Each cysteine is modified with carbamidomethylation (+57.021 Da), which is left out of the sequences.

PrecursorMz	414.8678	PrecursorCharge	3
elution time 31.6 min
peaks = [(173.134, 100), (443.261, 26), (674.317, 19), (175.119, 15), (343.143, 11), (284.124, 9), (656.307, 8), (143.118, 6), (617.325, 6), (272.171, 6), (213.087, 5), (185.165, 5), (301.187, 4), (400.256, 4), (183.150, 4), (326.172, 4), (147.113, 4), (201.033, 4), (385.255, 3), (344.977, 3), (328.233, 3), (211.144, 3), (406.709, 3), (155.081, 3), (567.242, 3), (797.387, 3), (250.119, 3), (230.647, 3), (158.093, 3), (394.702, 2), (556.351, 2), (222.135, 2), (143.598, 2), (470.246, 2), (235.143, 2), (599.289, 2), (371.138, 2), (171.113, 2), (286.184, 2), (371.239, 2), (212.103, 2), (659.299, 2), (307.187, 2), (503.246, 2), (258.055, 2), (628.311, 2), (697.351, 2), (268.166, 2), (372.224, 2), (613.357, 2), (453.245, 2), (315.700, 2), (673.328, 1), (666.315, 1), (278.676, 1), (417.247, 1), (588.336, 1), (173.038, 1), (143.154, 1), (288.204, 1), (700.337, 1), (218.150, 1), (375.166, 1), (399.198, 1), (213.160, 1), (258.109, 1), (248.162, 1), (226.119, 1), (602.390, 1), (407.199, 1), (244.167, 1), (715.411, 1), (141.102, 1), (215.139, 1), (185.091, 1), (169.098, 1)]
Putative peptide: APNYPTEGTHR (90%)
Mass error: +2.1 ppm; Share of listed intensity explained: 9%; Backbone bonds with an ion: 6 of 10; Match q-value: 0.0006; Taxon: Rattus norvegicus
Assignments: 141.102: a2; 158.093: y1-NH3; 169.098: b2; 175.119: y1; 399.198: y7²⁺; 470.246: y4; 599.289: y5; 700.337: y6; 797.387: y7

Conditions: This one is from Rattus norvegicus. Protein digestion was performed with trypsin. Instrument: Q Exactive, HCD.